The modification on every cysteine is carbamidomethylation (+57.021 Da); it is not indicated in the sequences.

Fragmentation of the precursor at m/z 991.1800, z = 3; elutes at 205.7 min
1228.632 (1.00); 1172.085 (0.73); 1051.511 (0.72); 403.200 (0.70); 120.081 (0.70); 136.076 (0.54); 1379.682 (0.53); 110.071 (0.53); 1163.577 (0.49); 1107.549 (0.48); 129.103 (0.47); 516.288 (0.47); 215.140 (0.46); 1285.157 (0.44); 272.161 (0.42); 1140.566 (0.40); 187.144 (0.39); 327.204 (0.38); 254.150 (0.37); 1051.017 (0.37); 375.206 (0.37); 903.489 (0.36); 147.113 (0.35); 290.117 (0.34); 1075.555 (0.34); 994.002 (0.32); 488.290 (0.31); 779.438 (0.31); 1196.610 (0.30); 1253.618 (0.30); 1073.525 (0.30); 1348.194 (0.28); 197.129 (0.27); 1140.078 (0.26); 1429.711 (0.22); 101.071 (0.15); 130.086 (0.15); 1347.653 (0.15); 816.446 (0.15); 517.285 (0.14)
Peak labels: 110.071 -> imm H, 129.103 -> y1-H2O, 130.086 -> y1-NH3, 147.113 -> y1, 187.144 -> a2, 197.129 -> b2-H2O, 215.140 -> b2, 254.150 -> b3-H2O, 272.161 -> b3, 290.117 -> int. TGM, 375.206 -> a4, 403.200 -> b4, 488.290 -> a5, 516.288 -> b5, 816.446 -> y7, 903.489 -> y8, 1051.017 -> y18++, 1051.511 -> y18++ iso1, 1075.555 -> y19-CH4SO++, 1107.549 -> y19++, 1140.078 -> y20-CH4SO++, 1163.577 -> y20-NH3++, 1172.085 -> y20++, 1228.632 -> y21++, 1285.157 -> y22++, 1429.711 -> b13
First choice: ITGMLLEIDNSELLHM(ox)LESPESLRSK
Confidence: 0.90
Modified residues: oxidation on M16
Calculated monoisotopic mass: 2970.5042 Da
Intensity explained: 70%
Cleavages seen: 11 of 25
Neutral mass: 2970.518 Da
Order not shown by the fragments: I1-T2, D9-L13, L14-E18, P20-S25

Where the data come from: The material is from Homo sapiens. Sample conditions: method: Q Exactive, LC-MS/MS. The sample was digested using trypsin. Fragmentation | HCD.